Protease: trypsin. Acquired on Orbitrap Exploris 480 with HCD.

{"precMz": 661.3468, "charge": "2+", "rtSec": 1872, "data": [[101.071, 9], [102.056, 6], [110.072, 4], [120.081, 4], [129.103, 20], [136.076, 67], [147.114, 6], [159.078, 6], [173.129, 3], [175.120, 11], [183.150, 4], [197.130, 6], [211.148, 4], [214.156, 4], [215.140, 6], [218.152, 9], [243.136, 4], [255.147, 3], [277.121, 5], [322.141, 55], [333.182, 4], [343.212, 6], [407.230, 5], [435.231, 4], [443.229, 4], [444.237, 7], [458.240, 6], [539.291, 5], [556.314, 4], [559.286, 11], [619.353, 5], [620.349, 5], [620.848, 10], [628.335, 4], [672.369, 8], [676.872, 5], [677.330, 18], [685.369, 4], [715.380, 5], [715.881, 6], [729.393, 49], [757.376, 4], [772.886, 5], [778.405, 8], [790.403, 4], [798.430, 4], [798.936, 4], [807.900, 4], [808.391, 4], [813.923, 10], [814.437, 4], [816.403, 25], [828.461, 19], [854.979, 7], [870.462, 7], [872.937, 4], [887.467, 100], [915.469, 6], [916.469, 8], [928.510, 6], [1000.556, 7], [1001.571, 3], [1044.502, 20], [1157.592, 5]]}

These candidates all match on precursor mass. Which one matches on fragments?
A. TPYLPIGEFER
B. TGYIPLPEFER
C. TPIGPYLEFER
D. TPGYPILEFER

It's B: TGYIPLPEFER.

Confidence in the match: 99%
Ions assigned: 102.056 (imm. E) | 120.081 (imm. F) | 136.076 (imm. Y) | 159.078 (b2) | 175.120 (y1) | 183.150 (int(IP-28)) | 211.148 (int(IP)) | 277.121 (int(EF)) | 322.141 (b3) | 407.230 (a4) | 435.231 (b4) | 444.237 (y7^2) | 677.330 (y5) | 887.467 (y7) | 1000.556 (y8)